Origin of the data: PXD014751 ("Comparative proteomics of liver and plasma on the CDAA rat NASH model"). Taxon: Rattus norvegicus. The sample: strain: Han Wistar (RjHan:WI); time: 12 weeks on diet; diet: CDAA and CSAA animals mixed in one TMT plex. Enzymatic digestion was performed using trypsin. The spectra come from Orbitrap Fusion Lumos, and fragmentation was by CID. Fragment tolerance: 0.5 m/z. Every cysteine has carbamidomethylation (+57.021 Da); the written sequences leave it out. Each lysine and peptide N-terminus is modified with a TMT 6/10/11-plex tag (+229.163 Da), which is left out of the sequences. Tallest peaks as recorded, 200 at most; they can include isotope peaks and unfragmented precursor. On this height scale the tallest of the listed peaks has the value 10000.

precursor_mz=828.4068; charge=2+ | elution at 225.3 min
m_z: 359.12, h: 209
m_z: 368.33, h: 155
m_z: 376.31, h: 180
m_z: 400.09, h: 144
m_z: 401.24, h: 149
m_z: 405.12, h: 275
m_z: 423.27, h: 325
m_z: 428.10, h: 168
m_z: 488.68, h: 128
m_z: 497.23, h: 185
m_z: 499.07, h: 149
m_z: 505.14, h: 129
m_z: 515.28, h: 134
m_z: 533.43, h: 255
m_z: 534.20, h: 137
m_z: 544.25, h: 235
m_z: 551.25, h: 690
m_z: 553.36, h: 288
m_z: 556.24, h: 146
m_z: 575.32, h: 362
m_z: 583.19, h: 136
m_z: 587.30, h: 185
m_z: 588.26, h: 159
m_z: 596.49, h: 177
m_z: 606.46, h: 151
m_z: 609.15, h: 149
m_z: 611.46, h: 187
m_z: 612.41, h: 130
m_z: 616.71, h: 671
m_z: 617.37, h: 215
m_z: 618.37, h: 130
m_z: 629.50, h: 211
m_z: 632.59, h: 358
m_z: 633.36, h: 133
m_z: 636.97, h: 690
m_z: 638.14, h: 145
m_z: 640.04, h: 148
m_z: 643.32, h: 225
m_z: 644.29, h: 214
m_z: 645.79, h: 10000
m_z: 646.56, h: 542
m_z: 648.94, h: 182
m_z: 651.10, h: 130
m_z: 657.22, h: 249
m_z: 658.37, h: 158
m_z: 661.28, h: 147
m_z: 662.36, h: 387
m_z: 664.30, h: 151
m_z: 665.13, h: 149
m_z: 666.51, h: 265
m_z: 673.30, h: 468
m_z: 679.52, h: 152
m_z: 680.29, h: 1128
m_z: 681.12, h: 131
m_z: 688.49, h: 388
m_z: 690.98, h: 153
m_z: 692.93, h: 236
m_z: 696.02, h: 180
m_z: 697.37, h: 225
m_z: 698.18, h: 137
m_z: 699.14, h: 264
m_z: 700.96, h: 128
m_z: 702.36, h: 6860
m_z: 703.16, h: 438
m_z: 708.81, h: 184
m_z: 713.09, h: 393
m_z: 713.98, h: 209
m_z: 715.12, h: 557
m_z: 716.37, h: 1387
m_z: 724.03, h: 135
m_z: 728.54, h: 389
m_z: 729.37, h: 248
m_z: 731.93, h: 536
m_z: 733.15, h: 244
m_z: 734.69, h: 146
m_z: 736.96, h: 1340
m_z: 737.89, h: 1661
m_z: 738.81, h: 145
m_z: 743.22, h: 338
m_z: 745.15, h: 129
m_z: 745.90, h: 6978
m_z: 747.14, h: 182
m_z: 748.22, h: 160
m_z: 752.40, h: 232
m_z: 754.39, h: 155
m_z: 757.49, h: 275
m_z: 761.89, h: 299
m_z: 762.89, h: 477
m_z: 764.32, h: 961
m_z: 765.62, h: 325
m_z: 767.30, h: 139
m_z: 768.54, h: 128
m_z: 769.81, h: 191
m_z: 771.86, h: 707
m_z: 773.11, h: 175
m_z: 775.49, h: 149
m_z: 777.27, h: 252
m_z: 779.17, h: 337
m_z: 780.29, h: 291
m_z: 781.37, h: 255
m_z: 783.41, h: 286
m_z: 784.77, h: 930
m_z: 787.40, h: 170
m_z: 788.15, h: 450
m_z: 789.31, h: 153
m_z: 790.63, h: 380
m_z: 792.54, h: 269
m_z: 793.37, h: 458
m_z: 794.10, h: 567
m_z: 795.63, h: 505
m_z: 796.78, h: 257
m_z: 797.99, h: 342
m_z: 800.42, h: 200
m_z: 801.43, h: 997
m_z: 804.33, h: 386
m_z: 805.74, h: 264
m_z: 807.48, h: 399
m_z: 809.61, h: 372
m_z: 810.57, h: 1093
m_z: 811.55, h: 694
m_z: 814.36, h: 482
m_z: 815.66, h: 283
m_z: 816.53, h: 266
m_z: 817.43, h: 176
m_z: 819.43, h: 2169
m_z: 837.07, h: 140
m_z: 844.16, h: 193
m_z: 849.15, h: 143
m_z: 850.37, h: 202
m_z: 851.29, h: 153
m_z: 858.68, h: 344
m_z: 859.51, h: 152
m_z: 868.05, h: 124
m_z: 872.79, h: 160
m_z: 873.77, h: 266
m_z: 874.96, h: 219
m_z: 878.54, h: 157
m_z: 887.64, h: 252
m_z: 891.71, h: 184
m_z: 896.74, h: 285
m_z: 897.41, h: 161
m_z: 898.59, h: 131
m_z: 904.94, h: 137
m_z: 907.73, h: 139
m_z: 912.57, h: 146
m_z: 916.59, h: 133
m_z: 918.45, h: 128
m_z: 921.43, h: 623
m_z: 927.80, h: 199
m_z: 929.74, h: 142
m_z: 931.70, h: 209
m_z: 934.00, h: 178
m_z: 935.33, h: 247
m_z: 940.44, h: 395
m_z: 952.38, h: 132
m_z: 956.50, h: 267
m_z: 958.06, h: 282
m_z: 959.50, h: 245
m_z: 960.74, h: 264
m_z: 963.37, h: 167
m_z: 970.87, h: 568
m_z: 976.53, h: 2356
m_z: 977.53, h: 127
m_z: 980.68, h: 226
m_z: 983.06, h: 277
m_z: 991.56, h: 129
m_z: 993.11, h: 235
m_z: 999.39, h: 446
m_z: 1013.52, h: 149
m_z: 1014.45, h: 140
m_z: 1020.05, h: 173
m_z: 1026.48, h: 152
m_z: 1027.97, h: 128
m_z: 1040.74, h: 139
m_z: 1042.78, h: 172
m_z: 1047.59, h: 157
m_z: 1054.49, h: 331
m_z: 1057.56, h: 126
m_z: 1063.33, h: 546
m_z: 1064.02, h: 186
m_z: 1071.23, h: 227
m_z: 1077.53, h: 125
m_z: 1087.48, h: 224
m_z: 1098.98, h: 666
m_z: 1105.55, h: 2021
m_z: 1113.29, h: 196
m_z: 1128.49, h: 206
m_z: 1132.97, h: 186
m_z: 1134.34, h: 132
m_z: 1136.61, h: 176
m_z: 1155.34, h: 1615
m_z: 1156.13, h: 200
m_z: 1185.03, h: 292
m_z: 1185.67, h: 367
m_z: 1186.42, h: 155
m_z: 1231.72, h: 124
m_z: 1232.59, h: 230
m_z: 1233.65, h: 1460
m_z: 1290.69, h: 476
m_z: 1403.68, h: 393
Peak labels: y(4) = 423.27 | y(5) = 551.25 | y(6)-H2O = 662.36 | y(6) = 680.29 | y(6) isotope = 681.12 | b(4) = 716.37 | a(5) = 801.43 | prec-H2O++ = 819.43 | y(8) = 940.44 | b(6)-NH3 = 959.50 | b(6) = 976.53 | b(6) isotope = 977.53 | b(7) = 1105.55 | b(8) = 1233.65 | b(9) = 1290.69 | b(10) = 1403.68
Sequence: DNQELFEQGLSF
Match confidence: confident
Lower-ranked matches: nothing close
Formula: C71[13C]4H111N16[15N]O25
Calculated monoisotopic mass: 1654.8042 Da
Intensity explained: 17%
Bond coverage: 6 of 11
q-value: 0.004
Source protein: Large ribosomal subunit protein mL44 (Mrpl44, A6JW80)
Termini: one end was not made by the enzyme